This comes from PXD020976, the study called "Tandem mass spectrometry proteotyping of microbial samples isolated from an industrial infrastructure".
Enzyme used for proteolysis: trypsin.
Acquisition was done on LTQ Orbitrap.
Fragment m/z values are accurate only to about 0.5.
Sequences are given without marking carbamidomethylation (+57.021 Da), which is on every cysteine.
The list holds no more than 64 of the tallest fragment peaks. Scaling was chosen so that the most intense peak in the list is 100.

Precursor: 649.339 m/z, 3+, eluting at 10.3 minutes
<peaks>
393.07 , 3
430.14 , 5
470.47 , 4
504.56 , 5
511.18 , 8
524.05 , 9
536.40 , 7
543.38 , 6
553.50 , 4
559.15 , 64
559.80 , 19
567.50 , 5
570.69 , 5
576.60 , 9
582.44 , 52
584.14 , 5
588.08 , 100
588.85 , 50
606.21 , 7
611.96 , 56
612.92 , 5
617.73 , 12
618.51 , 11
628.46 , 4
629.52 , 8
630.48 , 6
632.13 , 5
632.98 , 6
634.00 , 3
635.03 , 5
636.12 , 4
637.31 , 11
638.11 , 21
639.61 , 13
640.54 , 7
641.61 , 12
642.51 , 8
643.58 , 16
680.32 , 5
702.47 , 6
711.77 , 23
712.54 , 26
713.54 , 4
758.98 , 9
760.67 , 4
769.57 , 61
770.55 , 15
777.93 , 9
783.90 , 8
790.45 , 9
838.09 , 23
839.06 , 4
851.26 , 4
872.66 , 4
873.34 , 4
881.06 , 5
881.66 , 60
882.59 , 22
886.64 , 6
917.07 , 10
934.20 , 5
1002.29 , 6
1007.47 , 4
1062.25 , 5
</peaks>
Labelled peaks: y4 430.14, y5 543.38, y6 680.32, y9 1007.47, y10(2+) 582.44, y12(2+) 711.77, y13(2+) 769.57, y14(2+) 838.09, y14(3+) 559.15, y15(2+) 881.66, y15(3+) 588.08, y16(2+) 917.07, y16(3+) 611.96, b8(2+) 470.47, b12(2+) 702.47, b13(2+) 758.98, b16(2+) 886.64, b5 or b14-H2O(3+) 524.05, b6-H2O or y11-H2O(2+) 637.31, precursor-H2O(3+) 643.58
Match: IASHDMQRPETHLALAR
Chance of being right: 0.99
PTMs: none
Formula: C82H136N28O25S
Calculated mass: 1944.9952 Da
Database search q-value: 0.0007